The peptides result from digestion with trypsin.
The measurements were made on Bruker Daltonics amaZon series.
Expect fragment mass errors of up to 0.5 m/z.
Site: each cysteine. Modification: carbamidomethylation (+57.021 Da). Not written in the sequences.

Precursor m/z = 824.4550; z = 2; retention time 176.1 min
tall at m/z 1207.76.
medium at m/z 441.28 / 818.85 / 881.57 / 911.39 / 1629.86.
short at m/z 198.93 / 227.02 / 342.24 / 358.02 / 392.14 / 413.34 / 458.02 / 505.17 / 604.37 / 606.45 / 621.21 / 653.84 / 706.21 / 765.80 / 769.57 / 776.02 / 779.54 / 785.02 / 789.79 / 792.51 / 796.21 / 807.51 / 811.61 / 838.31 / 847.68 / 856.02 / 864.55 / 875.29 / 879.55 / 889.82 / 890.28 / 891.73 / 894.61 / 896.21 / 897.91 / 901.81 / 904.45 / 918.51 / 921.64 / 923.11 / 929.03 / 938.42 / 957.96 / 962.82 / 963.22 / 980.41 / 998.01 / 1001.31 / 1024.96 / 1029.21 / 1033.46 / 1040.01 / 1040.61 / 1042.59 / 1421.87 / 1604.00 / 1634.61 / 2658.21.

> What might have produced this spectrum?
  ILDVPDILYTLNMK | 0.99

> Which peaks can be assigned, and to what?
227.02 b2 | 342.24 b3 | 392.14 y3 | 413.34 a4 | 441.28 b4 | 505.17 y4 | 604.37 y10(2+) | 606.45 y5 | 653.84 y11(2+) | 769.57 y6 | 864.55 y7-H2O | 879.55 b8 | 1042.59 b9 | 1207.76 y10 | 1421.87 y12